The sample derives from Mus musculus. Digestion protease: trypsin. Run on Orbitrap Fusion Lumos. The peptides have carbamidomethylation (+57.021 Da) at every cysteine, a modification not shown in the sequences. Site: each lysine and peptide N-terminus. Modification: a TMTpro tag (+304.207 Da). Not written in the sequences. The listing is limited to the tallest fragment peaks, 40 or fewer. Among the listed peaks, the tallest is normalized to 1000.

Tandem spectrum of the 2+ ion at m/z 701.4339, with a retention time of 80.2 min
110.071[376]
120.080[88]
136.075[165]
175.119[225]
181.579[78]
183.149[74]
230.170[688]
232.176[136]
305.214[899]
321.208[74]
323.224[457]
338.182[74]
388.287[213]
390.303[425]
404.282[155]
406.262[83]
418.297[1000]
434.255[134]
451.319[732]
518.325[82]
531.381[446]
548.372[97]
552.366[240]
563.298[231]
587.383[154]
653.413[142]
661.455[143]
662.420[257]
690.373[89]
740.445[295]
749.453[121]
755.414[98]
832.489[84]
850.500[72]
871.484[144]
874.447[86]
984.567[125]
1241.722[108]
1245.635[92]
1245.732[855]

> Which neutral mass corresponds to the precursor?
Neutral mass = 2 × (m/z − 1.00728) = 1400.853 Da.

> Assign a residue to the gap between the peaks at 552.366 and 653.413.
Here the gap is 101.047, a match for threonine (T) with its residue mass of 101.048.

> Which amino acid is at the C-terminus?
K (lysine).

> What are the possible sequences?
{"LLMSTTK": 0.99}

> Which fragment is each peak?
y1+ = 451.319 | y2+ = 552.366 | y3+ = 653.413 | y4+ = 740.445 | y5+ = 871.484 | y6+ = 984.567 | b1+ = 418.297 | b2+ = 531.381 | b3+ = 662.420 | b4+ = 749.453 | b5+ = 850.500 | b5-H2O+ = 832.489 | a1+ = 390.303 | cleaved tag = 305.214